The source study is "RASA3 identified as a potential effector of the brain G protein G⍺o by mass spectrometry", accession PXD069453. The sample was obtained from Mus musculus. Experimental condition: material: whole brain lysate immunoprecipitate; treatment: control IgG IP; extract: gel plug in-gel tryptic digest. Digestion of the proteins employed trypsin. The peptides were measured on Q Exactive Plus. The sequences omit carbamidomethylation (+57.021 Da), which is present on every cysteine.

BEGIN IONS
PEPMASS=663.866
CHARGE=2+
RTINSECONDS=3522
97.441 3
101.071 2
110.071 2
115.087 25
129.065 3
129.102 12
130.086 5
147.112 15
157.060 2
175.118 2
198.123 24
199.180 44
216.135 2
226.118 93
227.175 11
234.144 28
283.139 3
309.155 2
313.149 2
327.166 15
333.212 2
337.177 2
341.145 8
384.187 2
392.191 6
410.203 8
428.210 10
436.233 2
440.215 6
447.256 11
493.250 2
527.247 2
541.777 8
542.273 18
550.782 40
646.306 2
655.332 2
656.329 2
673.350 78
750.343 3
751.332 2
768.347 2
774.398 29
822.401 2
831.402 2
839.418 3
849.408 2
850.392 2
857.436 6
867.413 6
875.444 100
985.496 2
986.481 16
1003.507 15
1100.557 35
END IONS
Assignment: LLPQTTPENVSK (99%)
Mods: none
Monoisotopic mass: 1325.7191 Da
Bond coverage: 9 of 11
Species: Mus musculus
Order not fixed by the main ion series: P7-E8
Peak identities: 101.071 = Imm-Q, 129.102 = y1-H2O+, 130.086 = y1-NH3+, 147.112 = y1+, 198.123 = PQ-CO internal, 199.180 = a2+, 216.135 = y2-H2O+, 226.118 = PQ internal, 227.175 = b2+, 234.144 = y2+, 309.155 = PQT-H2O internal, 327.166 = PQT internal, 333.212 = y3+, 337.177 = y6++, 341.145 = PEN internal, 428.210 = PQTT internal, 440.215 = PENV internal, 447.256 = y4+, 493.250 = y9-H2O++, 527.247 = PENVS internal, 541.777 = y10-H2O++, 542.273 = y10-NH3++, 550.782 = y10++, 656.329 = y6-NH3+, 673.350 = y6+, 774.398 = y7+, 857.436 = y8-H2O+, 875.444 = y8+, 985.496 = y9-H2O+, 986.481 = y9-NH3+, 1003.507 = y9+, 1100.557 = y10+